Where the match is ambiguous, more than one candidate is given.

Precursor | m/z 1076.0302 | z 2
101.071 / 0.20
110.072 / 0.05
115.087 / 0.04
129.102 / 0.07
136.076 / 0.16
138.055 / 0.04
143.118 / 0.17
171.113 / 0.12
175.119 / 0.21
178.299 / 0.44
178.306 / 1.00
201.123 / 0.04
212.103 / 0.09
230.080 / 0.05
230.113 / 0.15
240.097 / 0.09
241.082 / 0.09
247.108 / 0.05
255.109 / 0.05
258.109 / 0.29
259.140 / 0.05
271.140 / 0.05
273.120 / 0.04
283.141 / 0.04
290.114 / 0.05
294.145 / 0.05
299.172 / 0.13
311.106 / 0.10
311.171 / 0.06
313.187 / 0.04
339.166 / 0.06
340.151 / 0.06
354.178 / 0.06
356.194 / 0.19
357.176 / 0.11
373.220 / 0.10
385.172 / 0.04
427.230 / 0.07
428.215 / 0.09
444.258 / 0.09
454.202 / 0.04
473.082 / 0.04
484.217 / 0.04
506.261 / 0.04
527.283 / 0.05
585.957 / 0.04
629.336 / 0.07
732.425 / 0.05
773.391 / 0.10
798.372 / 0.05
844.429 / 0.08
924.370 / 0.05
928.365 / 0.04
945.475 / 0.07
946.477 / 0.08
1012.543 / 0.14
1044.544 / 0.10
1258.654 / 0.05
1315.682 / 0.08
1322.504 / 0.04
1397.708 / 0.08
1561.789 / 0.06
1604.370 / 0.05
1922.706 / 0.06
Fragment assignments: imm(Q) at 101.071, imm(Y) at 136.076, a2 at 143.118, b2 at 171.113, y1 at 175.119, TAG-H2O internal at 212.103, TAG internal at 230.113, SGQ-H2O internal at 255.109, y2-NH3 at 259.140, GNV internal at 271.140, SGQ internal at 273.120, b3 at 299.172, NVV internal at 313.187, VQE-H2O internal at 339.166, GQAP internal at 354.178, y3-NH3 at 356.194, VQE internal at 357.176, y3 at 373.220, y4-NH3 at 427.230, b4 at 428.215, y4 at 444.258, b5 at 527.283, y6 at 629.336, y8 at 773.391, y9 at 844.429, y10 at 945.475, y10 isotope at 946.477, y11 at 1044.544, y15-CH4SO at 1397.708
Assignment: AVQEVYM(ox)GNVVTAGSGQAPTR
Confidence: 99%
Runners-up: -
Modifications: oxidation on M7
Chemical formula: C90H147N27O32S
Precursor error: +1.5 ppm
Share of listed intensity explained: 44%
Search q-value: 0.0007
Protein match: acetyl-CoA C-acetyltransferase (O3P69_011092, A0AAW0STC3)
Location: 68-88
Taxon: Scylla paramamosain

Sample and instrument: Species: Scylla paramamosain. Enzymatic digestion was performed using trypsin. The fragmentation method was HCD, and the measurements were made on Orbitrap Fusion Lumos.